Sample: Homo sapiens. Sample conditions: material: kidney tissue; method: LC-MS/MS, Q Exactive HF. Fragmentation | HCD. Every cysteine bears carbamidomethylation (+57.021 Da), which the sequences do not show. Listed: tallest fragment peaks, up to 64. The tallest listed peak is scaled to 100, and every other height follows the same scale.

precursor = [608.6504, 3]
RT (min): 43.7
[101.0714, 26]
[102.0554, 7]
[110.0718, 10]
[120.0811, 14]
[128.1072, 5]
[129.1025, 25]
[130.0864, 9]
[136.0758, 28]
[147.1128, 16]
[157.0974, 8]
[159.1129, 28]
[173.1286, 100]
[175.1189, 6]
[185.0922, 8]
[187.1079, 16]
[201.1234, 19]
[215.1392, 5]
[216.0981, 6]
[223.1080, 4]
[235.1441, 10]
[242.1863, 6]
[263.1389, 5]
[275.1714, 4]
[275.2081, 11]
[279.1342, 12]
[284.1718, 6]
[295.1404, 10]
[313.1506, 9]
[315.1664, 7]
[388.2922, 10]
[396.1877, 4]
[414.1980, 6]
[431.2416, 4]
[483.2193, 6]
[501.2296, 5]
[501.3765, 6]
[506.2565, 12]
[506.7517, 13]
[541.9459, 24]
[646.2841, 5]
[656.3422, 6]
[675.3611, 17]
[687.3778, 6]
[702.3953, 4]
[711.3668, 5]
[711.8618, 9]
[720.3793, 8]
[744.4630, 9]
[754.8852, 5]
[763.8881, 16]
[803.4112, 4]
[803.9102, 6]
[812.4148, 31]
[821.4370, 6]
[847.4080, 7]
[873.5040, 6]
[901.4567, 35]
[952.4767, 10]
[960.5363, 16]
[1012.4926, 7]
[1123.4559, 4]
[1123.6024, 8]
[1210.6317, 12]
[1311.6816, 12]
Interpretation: SLPSQTSYSENEILKK
Confidence: firm, 99%
Chemical formula: C79H130N20O29
Error: -1.0 ppm
Backbone bonds with an ion: 13 of 15
Protein match: Uveal autoantigen with coiled-coil domains and ankyrin repeats (UACA, Q9BZF9)
Protein positions: 429-444
Protein's organism: Homo sapiens
Precursor neutral mass: 1822.929 Da
Residues whose order the peaks leave open: S1-L2, N11-E12
Fragment assignments: y1 at 147.1128, y2 at 275.2081, y3 at 388.2922, y4 at 501.3765, y6 at 744.4630, y7 at 873.5040, y8 at 960.5363, y9 at 1123.6024, y10 at 1210.6317, y11 at 1311.6816, y11++ at 656.3422, y12++ at 720.3793, y13++ at 763.8881, y14++ at 812.4148, y14+++ at 541.9459, b2 at 201.1234, y1-H2O at 129.1025, y1-NH3 at 130.0864, y12-H2O++ at 711.3668, y12-NH3++ at 711.8618, y13-H2O++ at 754.8852, y14-H2O++ at 803.4112, a2 at 173.1286, internal-PS-CO at 157.0974, internal-PS at 185.0922, internal-SQ at 216.0981, internal-LK at 242.1863, internal-PSQ-H2O at 295.1404, internal-PSQ at 313.1506, internal-PSQT at 414.1980, internal-PSQTS at 501.2296, Q immonium at 101.0714, E immonium at 102.0554, Y immonium at 136.0758, y14-H2O++ isotope at 803.9102